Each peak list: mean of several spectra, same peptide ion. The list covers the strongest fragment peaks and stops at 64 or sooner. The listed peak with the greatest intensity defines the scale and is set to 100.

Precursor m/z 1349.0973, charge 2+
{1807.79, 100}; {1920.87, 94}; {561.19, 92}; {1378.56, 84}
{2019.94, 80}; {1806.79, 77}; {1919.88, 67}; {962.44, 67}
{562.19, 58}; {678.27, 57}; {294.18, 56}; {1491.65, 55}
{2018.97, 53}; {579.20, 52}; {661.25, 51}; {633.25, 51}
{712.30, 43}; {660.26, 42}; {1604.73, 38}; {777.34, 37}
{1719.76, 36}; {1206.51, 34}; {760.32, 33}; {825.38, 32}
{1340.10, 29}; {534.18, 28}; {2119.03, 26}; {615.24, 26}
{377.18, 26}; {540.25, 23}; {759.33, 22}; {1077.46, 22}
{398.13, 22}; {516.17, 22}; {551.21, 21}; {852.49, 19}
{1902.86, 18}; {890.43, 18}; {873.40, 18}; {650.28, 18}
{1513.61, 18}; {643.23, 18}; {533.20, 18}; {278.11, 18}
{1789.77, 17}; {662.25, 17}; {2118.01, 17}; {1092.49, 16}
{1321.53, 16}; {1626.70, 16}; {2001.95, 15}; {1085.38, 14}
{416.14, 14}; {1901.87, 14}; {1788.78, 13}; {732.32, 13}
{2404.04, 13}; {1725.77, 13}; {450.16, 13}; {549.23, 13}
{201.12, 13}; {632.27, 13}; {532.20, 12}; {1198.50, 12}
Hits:
- EGDN[+0.9840]YVVLSDILGDEDHLGDMDFK	99%
Modifications: deamidation on N4 | Chemical formula: C116H173N27O45S | Theoretical neutral mass: 2696.1800 Da | Explained intensity: 52% | Backbone bonds with an ion: 13 of 23 | Taxon: Escherichia coli
Fragment ions:
{1807.79, 100} (y16+i); {1920.87, 94} (y17+i); {561.19, 92} (?); {1378.56, 84} (y12)
{2019.94, 80} (?); {1806.79, 77} (y16); {1919.88, 67} (y17); {962.44, 67} (y8)
{562.19, 58} (b5-H2O); {678.27, 57} (?); {294.18, 56} (y2); {1491.65, 55} (?)
{2018.97, 53} (?); {579.20, 52} (?); {661.25, 51} (b6-H2O); {633.25, 51} (?)
{712.30, 43} (y6); {660.26, 42} (?); {1604.73, 38} (y14); {777.34, 37} (?)
{1719.76, 36} (y15); {1206.51, 34} (?); {760.32, 33} (b7-H2O); {825.38, 32} (y7)
{1340.10, 29} (precursor-H2O(2+)); {534.18, 28} (?); {2119.03, 26} (y19+i); {615.24, 26} (?)
{377.18, 26} (?); {540.25, 23} (y4); {759.33, 22} (?); {1077.46, 22} (y9)
{398.13, 22} (?); {516.17, 22} (?); {551.21, 21} (?); {852.49, 19} (?)
{1902.86, 18} (y17-NH3); {890.43, 18} (?); {873.40, 18} (b8-H2O); {650.28, 18} (?)
{1513.61, 18} (?); {643.23, 18} (?); {533.20, 18} (?); {278.11, 18} (?)
{1789.77, 17} (y16-NH3); {662.25, 17} (b6-H2O+i); {2118.01, 17} (y19); {1092.49, 16} (?)
{1321.53, 16} (y11); {1626.70, 16} (?); {2001.95, 15} (?); {1085.38, 14} (?)
{416.14, 14} (?); {1901.87, 14} (y17-H2O); {1788.78, 13} (y16-H2O); {732.32, 13} (?)
{2404.04, 13} (b22); {1725.77, 13} (?); {450.16, 13} (?); {549.23, 13} (?)
{201.12, 13} (internal-LS); {632.27, 13} (?); {532.20, 12} (?); {1198.50, 12} (?)

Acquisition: Source organism: Escherichia coli. Fragmentation: HCD.